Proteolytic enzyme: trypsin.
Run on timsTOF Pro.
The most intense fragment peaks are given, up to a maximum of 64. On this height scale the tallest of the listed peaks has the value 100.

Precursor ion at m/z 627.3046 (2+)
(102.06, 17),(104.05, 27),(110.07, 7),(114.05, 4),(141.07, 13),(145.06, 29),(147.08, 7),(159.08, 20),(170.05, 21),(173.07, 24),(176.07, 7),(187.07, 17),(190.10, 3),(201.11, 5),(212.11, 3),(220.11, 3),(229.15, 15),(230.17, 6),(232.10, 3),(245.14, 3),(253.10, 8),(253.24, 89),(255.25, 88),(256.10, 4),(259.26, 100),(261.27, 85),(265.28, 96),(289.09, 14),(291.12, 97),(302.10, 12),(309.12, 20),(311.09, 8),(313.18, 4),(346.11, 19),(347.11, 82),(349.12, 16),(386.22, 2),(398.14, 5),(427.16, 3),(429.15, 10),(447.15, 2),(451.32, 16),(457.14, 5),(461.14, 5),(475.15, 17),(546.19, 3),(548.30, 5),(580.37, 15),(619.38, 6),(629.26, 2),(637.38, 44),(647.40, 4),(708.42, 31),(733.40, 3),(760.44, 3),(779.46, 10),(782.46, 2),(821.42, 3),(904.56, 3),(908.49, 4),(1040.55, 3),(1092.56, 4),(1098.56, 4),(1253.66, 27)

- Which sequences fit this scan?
  [+42.0106]-MDGEAAGEK[+304.2071]
Confidence in the match: 99%

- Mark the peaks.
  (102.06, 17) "immonium E",(104.05, 27) "immonium M",(110.07, 7) "none",(114.05, 4) "none",(141.07, 13) "none",(145.06, 29) "none",(147.08, 7) "none",(159.08, 20) "none",(170.05, 21) "none",(173.07, 24) "none",(176.07, 7) "none",(187.07, 17) "none",(190.10, 3) "none",(201.11, 5) "none",(212.11, 3) "none",(220.11, 3) "none",(229.15, 15) "none",(230.17, 6) "none",(232.10, 3) "none",(245.14, 3) "none",(253.10, 8) "none",(253.24, 89) "none",(255.25, 88) "none",(256.10, 4) "none",(259.26, 100) "none",(261.27, 85) "none",(265.28, 96) "none",(289.09, 14) "b2+",(291.12, 97) "none",(302.10, 12) "none",(309.12, 20) "none",(311.09, 8) "none",(313.18, 4) "none",(346.11, 19) "b3+",(347.11, 82) "none",(349.12, 16) "none",(386.22, 2) "none",(398.14, 5) "none",(427.16, 3) "none",(429.15, 10) "none",(447.15, 2) "a4+",(451.32, 16) "y1+",(457.14, 5) "b4-H2O+",(461.14, 5) "none",(475.15, 17) "b4+",(546.19, 3) "b5+",(548.30, 5) "none",(580.37, 15) "none",(619.38, 6) "y3-H2O+",(629.26, 2) "none",(637.38, 44) "y3+",(647.40, 4) "none",(708.42, 31) "y4+",(733.40, 3) "none",(760.44, 3) "none",(779.46, 10) "y5+",(782.46, 2) "none",(821.42, 3) "none",(904.56, 3) "none",(908.49, 4) "y6+",(1040.55, 3) "none",(1092.56, 4) "none",(1098.56, 4) "none",(1253.66, 27) "none"